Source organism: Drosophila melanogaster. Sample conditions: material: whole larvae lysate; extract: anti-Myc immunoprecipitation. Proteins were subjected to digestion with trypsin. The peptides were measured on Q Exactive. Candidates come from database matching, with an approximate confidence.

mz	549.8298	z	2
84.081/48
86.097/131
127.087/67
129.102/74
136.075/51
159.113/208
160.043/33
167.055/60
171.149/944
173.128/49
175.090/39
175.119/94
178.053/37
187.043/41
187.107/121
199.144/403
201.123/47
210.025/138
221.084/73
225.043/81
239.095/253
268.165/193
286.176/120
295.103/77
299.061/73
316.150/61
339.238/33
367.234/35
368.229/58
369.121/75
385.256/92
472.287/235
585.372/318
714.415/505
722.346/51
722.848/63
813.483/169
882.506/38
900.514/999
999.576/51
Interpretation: VVSVELSPLR
Match confidence: 0.99
Modified residues: none
Precursor mass error: +0.5 ppm
Share of listed intensity explained: 70%
Bonds covered: 7 of 9
Precursor neutral mass: 1097.645 Da
Residues the ladder does not order: V4-E5, P8-L9
Assignments: immonium L/I at 86.097, int VS-28 at 159.113, a2 at 171.149, int LS-28 at 173.128, y1 at 175.119, int VS at 187.107, b2 at 199.144, int LS at 201.123, b3-18 at 268.165, b3 at 286.176, int SVE at 316.150, b4-18 at 367.234, y3-17 at 368.229, y3 at 385.256, y4 at 472.287, y5 at 585.372, y7 at 813.483, y8-18 at 882.506, y8 at 900.514, y9 at 999.576